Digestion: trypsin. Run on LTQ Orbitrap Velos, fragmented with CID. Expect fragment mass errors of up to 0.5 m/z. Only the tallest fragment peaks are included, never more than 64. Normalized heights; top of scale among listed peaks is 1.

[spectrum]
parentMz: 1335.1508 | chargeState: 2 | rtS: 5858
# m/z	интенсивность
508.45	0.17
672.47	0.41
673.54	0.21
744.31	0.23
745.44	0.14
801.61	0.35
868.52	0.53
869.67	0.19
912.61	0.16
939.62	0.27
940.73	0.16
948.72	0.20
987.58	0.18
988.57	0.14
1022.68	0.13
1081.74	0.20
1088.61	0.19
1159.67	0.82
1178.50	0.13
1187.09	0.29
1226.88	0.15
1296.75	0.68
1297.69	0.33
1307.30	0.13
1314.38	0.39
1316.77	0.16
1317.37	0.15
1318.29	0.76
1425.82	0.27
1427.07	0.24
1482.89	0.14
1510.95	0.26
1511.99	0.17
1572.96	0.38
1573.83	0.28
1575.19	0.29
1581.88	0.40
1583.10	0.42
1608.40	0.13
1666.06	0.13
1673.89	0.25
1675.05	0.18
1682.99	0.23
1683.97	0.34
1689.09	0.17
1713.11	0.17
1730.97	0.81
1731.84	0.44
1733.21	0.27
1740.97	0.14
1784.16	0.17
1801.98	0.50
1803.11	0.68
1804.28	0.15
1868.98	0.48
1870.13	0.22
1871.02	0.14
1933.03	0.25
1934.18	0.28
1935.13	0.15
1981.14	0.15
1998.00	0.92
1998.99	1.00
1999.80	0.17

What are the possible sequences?
  (-17.03)-QVSPITQMAGTFEHATGEEPFALPK (very strong)

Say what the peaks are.
672.47 y6 | 801.61 y7 | 987.58 y9 | 1088.61 y10 | 1159.67 y11 | 1296.75 y12 | 1425.82 y13 | 1572.96 y14 | 1673.89 y15 | 1730.97 y16 | 1801.98 y17 | 1933.03 y18 | 1081.74 y20(2+) | 508.45 b5 | 868.52 b8 | 939.62 b9 | 1510.95 b14 | 1581.88 b15 | 1682.99 b16 | 1868.98 b18 | 1998.00 b19 | 912.61 y8-H2O | 673.54 y6 isotope | 869.67 b8 isotope | 940.73 b9 isotope | 988.57 y9 isotope | 1297.69 y12 isotope | 1511.99 b14 isotope | 1573.83 y14 isotope | 1675.05 y15 isotope | 1731.84 y16 isotope | 1803.11 y17 isotope | 1870.13 b18 isotope | 1934.18 y18 isotope | 1998.99 b19 isotope

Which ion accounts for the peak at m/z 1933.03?
m/z 1933.03 is labelled y18, which refers to the last 18 residues (MAGTFEHATGEEPFALPK), charge 1+.

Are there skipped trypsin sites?
Count: 0.

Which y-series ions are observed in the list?
y6, y7, y9, y10, y11, y12, y13, y14, y15, y16, y17, y18 and y20.

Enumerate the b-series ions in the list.
b5, b8, b9, b14, b15, b16, b18 and b19.